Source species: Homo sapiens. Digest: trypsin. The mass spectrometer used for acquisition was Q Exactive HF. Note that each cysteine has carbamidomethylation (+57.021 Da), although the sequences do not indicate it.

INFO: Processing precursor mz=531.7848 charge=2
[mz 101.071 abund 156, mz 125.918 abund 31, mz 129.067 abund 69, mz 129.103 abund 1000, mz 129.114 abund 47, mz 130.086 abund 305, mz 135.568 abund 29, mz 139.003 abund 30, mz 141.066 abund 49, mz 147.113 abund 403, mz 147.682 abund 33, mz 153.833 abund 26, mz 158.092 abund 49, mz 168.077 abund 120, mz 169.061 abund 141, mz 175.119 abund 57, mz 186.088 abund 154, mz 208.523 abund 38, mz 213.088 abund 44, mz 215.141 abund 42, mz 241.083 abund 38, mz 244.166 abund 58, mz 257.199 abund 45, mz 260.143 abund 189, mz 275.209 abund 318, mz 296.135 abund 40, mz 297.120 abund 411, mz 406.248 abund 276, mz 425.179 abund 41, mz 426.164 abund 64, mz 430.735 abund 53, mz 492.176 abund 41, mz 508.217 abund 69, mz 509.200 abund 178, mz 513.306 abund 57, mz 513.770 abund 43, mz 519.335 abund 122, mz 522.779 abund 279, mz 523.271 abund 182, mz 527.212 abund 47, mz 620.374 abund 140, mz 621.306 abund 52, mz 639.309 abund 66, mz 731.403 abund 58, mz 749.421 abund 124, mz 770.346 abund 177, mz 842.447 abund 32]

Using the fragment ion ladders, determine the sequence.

Since the precursor at m/z 531.7848 has charge 2+, its neutral mass is 1061.555 Da.

From a start of water plus a proton (19.018), the y ions read from the C-terminal end:
y1 147.113: +128.095 = K
y2 275.209: +128.096 = K
y3 406.248: +131.039 = M
y4 519.335: +113.087 = L/I
y5 620.374: +101.039 = T
y6 749.421: +129.047 = E
Difference between MH+ and the last y ion: 313.14 = a stretch that the mass alone does not identify

Partial sequence: (313.14 Da)ETLMKK. L = Leu or Ile.

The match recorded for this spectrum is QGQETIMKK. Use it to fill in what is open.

313.14 Da is QGQ, whose residues add up to 313.139.
The peptide's calculated mass is 1061.554 Da.

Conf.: 99%
Peaks accounted for:
a1	101.07
y1-H2O	129.10
y1-NH3	130.09
y1	147.11
a2	158.09
b2-H2O	168.08
b2-NH3	169.06
b2	186.09
int. TI	215.14
y2-H2O	257.20
int. MK	260.14
y2	275.21
b3-H2O	296.14
b3-NH3	297.12
y3	406.25
b4-H2O	425.18
b4-NH3	426.16
y7-NH3 2+	430.74
y4	519.34
precursor-H2O 2+	522.78
precursor-NH3 2+	523.27
b5-NH3	527.21
y5	620.37
b6-H2O	639.31
y6-H2O	731.40
y6	749.42
b7-H2O	770.35